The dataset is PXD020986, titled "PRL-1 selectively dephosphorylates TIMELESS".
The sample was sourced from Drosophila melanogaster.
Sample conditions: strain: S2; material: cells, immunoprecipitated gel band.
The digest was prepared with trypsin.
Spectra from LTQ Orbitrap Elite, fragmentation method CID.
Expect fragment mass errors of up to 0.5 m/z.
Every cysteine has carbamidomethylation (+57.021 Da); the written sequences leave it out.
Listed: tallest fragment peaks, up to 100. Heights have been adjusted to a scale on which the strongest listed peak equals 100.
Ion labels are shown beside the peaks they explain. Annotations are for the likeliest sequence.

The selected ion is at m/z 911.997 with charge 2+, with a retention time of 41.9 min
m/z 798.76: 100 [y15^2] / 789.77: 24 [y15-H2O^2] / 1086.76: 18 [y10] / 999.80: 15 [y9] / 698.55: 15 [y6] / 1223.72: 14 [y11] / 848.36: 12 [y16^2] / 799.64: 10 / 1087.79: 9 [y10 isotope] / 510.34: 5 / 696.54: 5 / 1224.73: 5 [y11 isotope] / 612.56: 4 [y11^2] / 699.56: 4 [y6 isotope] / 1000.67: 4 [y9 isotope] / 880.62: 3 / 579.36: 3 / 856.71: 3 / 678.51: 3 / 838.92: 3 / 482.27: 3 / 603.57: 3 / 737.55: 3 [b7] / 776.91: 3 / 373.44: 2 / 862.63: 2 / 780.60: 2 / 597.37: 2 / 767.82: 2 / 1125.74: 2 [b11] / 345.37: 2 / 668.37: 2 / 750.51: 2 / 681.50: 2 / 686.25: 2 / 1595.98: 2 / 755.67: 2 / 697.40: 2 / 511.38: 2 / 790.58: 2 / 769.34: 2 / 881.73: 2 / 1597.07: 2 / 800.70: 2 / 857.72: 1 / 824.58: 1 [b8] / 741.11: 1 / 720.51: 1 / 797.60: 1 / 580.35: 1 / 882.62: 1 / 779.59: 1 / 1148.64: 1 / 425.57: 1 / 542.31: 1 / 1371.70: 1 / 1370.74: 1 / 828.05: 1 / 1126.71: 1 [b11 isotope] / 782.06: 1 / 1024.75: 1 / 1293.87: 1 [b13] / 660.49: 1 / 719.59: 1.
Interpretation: KVPGAFHSVTTPAQVQR, 0.99
Modifications: none
Elemental formula: C81H131N25O23
Cleavages seen: 7 of 16
Stretches of unproven order: P3-F6, V9-T11, P12-A13, Q14-R17